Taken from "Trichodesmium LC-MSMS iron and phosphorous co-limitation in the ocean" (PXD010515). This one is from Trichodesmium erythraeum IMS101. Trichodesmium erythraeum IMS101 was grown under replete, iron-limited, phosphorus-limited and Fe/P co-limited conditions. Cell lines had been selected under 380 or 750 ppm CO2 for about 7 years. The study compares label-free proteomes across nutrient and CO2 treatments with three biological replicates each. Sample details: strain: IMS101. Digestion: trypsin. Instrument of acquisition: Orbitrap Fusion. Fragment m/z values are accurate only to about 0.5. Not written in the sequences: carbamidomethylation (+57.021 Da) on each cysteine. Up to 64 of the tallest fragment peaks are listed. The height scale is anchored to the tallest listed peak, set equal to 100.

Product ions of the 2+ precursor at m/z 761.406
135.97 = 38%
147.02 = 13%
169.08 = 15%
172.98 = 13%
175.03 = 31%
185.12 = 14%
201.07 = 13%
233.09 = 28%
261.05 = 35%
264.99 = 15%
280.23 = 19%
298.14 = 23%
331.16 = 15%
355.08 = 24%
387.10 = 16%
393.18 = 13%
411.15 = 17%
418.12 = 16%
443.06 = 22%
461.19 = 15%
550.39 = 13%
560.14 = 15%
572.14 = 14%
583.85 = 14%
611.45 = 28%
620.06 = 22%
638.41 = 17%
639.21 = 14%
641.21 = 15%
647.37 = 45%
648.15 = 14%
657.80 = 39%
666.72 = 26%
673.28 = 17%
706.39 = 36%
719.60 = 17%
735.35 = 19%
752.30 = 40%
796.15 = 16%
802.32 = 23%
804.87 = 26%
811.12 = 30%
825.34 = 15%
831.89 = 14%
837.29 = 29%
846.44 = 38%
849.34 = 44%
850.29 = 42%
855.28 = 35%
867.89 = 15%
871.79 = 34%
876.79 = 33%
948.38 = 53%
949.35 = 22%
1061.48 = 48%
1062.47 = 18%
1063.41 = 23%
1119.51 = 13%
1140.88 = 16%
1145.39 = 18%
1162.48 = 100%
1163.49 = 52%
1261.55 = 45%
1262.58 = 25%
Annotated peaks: y1+ (175.03) | a2+ (233.09) | b2+ (261.05) | y3-NH3+ (418.12) | b4-H2O+ (443.06) | b4+ (461.19) | b6+ (673.28) | y6+ (735.35) | precursor-H2O++ (752.30) | y7+ (849.34) | y8+ (948.38) | y8+ isotope (949.35) | y9+ (1061.48) | y9+ isotope (1062.47) | y10+ (1162.48) | y10+ isotope (1163.49) | y11+ (1261.55) | y11+ isotope (1262.58)
Best hit: YPVTLVNSVNPYR
Posterior probability: 0.99
Calculated mass: 1520.7987 Da
Cleavages seen: 7 of 12
From protein: Threonine synthase (Tery_0140, Q11A39)